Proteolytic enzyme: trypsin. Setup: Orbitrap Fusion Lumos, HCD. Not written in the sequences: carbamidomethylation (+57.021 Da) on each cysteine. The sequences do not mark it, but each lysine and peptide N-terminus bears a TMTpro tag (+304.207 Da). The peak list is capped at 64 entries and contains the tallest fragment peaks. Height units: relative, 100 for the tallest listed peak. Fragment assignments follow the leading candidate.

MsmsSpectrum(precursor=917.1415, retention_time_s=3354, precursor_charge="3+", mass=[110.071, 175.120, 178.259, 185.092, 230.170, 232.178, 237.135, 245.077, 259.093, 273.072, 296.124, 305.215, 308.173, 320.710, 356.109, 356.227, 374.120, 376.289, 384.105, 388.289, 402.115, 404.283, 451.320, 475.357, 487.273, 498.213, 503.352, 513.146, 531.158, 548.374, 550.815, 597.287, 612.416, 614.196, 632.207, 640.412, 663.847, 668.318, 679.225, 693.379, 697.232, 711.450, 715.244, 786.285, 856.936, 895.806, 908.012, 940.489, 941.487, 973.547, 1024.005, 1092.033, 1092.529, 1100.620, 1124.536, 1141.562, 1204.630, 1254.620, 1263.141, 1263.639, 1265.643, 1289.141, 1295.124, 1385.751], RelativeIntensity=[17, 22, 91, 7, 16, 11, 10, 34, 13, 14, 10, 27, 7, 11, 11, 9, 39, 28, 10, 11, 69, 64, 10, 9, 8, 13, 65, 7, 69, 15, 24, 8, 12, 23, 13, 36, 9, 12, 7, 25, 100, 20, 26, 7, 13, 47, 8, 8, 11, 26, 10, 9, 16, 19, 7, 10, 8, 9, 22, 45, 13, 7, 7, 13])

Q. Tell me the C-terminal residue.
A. R, that is, arginine.

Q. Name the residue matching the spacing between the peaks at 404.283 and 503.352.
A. The peaks are 99.069 apart, matching valine (V) with residue mass 99.068.

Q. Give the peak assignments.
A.
- 175.120: y1 +R
- 498.213: y3 +YC
- 597.287: y4 +V
- 668.318: y5 +A
- 1100.620: y6 +K
- 550.815: y6++
- 1385.751: y9 +LGD
- 693.379: y9++
- 404.283: b1 +V
- 503.352: b2 +V
- 640.412: b3 +H
- 320.710: b3++
- 711.450: b4 +A
- 356.227: b4++
- 973.547: b6 +FD
- 487.273: b6++
- 376.289: a1
- 475.357: a2
- 612.416: a3
- 895.806: precursor-CH4SO+++
- 308.173: int(VHA)
- 110.071: H immonium
- 305.215: intact tag

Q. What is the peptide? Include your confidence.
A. VVHAFDM(+15.99)EDLGDKAVYCR
P(correct): 99%